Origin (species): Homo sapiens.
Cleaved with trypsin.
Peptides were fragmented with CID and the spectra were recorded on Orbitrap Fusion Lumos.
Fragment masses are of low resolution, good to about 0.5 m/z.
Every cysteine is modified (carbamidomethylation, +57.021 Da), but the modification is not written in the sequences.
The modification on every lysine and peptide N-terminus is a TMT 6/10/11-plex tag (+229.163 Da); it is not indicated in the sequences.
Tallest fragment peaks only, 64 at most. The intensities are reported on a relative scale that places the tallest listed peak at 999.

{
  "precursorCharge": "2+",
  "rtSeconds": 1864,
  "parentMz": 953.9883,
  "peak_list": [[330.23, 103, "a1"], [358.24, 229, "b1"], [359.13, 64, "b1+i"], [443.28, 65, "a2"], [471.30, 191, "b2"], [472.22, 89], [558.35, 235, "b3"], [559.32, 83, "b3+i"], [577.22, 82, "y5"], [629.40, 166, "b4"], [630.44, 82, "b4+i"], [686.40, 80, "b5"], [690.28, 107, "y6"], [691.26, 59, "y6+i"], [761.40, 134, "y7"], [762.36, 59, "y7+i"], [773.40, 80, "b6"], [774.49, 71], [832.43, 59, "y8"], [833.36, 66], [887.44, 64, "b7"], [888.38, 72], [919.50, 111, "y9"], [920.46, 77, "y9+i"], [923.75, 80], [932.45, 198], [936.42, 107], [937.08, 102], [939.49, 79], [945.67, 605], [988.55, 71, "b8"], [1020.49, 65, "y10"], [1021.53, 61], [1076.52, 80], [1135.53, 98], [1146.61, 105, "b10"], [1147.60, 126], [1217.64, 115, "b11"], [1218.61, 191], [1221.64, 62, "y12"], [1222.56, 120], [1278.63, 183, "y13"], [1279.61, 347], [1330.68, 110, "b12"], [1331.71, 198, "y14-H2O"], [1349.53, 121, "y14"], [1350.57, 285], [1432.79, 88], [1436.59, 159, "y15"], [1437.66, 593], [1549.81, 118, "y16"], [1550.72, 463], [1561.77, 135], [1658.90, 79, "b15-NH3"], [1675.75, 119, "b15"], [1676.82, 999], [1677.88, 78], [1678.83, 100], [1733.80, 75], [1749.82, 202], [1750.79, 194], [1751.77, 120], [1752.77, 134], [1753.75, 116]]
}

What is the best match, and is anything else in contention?
QLSAGSNTSAALTEDGR
Assignment confidence: very high, 99%

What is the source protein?
X-linked retinitis pigmentosa GTPase regulator (RPGR, Q92834), residues 144 to 160.

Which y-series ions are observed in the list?
y5, y6, y7, y8, y9, y10, y12, y13, y14, y15 and y16.

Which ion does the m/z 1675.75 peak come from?
For m/z 1675.75, the assignment is b15: the first 15 residues (QLSAGSNTSAALTED), charge 1+.